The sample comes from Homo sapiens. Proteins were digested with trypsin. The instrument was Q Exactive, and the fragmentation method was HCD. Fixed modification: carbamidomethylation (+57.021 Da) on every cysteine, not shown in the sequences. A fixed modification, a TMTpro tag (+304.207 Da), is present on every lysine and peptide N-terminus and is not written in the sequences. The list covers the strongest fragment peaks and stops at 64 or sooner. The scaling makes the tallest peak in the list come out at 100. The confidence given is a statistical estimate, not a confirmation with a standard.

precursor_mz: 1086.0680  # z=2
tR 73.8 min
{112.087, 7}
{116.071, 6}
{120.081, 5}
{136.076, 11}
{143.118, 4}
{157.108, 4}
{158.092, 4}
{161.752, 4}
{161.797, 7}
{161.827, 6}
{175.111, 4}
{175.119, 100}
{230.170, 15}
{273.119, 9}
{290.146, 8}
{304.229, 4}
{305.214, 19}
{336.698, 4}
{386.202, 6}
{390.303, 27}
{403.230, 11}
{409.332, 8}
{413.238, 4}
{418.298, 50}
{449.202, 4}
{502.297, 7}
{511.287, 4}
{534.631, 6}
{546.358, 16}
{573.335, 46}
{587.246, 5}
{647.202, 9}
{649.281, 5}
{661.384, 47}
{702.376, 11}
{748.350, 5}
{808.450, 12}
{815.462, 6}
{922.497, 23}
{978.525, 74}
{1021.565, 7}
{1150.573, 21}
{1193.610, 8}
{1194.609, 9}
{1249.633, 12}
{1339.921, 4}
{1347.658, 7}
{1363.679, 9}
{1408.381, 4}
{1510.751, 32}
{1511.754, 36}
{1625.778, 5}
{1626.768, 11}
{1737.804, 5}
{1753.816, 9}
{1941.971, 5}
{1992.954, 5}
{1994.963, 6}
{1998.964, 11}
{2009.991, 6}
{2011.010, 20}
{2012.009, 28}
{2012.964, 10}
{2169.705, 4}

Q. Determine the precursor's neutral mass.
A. From (m/z − 1.00728) × 2 we get 2170.121 Da.

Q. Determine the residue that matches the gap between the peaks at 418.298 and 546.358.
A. The difference is 128.060, which corresponds to glutamine (Q), residue mass 128.059.

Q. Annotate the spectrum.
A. 112.087 R-NH3 immonium, 120.081 F immonium, 136.076 Y immonium, 157.108 y1-H2O, 158.092 y1-NH3, 175.119 y1, 273.119 y2-NH3, 290.146 y2, 305.214 tag ion, 386.202 y3-NH3, 390.303 a1, 403.230 y3, 413.238 int IEAV, 418.298 b1, 449.202 int GDYI, 502.297 y4, 546.358 b2, 573.335 y5, 661.384 b3, 702.376 y6, 808.450 b4, 815.462 y7, 922.497 b5, 978.525 y8, 1021.565 b6, 1150.573 y10, 1193.610 b8, 1194.609 b8 isotope, 1249.633 y11, 1363.679 y12, 1510.751 y13, 1511.754 y13 isotope, 1625.778 y14

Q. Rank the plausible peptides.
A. LQDFNVGDYIEAVLDR (confident, 99%)

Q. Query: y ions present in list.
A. y1, y2, y3, y4, y5, y6, y7, y8, y10, y11, y12, y13 and y14.

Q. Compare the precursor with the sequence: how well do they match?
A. The expected m/z is 1086.0688, making the error -0.8 ppm.

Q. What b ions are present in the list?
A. b1, b2, b3, b4, b5, b6 and b8.